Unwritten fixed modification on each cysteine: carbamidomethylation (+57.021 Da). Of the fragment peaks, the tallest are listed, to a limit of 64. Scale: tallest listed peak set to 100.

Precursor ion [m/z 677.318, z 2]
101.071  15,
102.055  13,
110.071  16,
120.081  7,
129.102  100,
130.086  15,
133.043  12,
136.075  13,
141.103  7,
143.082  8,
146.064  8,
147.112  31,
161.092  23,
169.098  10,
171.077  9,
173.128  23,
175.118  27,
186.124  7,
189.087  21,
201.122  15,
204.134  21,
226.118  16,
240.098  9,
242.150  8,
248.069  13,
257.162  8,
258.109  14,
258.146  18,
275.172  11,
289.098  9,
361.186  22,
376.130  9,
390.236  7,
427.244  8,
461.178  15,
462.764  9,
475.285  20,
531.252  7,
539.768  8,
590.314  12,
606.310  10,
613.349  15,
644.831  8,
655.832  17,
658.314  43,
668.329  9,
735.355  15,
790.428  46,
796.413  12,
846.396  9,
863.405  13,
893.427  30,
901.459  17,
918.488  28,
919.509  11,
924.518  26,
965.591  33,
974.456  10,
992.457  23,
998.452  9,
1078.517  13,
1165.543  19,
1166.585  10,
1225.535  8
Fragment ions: 147.112 y1+ +K, 275.172 y2+ +Q, 475.285 y4+ +SL, 590.314 y5+ +D, 790.428 y7+ +IS, 918.488 y8+ +Q, 1078.517 y9+ +C, 539.768 y9++, 1165.543 y10+ +S, 189.087 b2+ +TS, 129.102 y1-H2O+, 130.086 y1-NH3+, 257.162 y2-H2O+, 258.146 y2-NH3+, 901.459 y8-NH3+, 531.252 y9-NH3++, 171.077 b2-H2O+, 258.109 b3-H2O+, 161.092 a2+, 376.130 internal SCQ, 101.071 immonium Q, 133.043 immonium C(cam)
Peptide call: TSSCQISDSLQK [firm, 99%]
Modifications: only the fixed ones
Monoisotopic mass: 1352.6242 Da
Intensity explained: 43%
Cleavages seen: 8 of 11
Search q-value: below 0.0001
Protein's organism: Nasonia vitripennis
Neutral mass: 1352.621 Da
Residues whose order the peaks leave open: T1-S2, I6-S7, S9-L10
Looks chimeric with: KKPVEAEAAIEQEDTSVGK, 3+, precursor 677.02. Ions: 204.134 y2+, 390.236 y4+, 606.310 y6+, 735.355 y7+, 863.405 y8+, 924.518 b9+, 992.457 y9+

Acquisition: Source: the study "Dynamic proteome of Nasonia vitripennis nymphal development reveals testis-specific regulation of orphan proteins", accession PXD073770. Sampled organism(s): Nasonia vitripennis. For digestion, trypsin was used. Source instrument: Q Exactive HF.